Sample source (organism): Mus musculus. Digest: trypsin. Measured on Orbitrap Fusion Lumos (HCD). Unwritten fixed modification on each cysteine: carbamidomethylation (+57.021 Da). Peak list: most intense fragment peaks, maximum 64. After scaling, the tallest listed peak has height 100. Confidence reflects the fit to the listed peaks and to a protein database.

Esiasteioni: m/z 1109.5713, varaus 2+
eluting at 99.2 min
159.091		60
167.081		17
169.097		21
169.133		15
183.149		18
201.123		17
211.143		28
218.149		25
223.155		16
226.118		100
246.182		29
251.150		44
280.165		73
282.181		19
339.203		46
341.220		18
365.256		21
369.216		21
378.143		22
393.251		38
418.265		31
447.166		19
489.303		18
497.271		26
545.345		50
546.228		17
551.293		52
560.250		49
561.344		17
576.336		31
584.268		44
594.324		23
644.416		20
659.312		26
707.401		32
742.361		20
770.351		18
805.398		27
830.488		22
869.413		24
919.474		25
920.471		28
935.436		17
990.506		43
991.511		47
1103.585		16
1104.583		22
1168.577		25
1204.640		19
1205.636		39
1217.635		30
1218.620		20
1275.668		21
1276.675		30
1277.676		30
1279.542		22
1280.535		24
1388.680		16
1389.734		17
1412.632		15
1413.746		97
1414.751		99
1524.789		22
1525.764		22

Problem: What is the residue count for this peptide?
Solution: 19 residues.

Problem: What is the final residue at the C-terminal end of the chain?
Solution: Lysine (K)

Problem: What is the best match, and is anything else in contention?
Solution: LPS[Phospho]LSVQPVSNADWVWLVK
Assignment confidence: 98%
Other contenders: none close

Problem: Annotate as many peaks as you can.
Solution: 159.091 (immonium W); 183.149 (a(2)); 211.143 (b(2)); 246.182 (y(2)); 280.165 (b(3)-H3PO4); 378.143 (b(3)); 393.251 (b(4)-H3PO4); 545.345 (y(4)); 560.250 (b(5)-H2O); 584.268 (internal PVSNAD); 644.416 (y(5)); 659.312 (b(6)-H2O); 707.401 (b(7)-H3PO4); 805.398 (b(7)); 830.488 (y(6)); 1217.635 (y(10)); 1413.746 (y(12)); 1414.751 (y(12) iso1); 1524.789 (y(13)-NH3)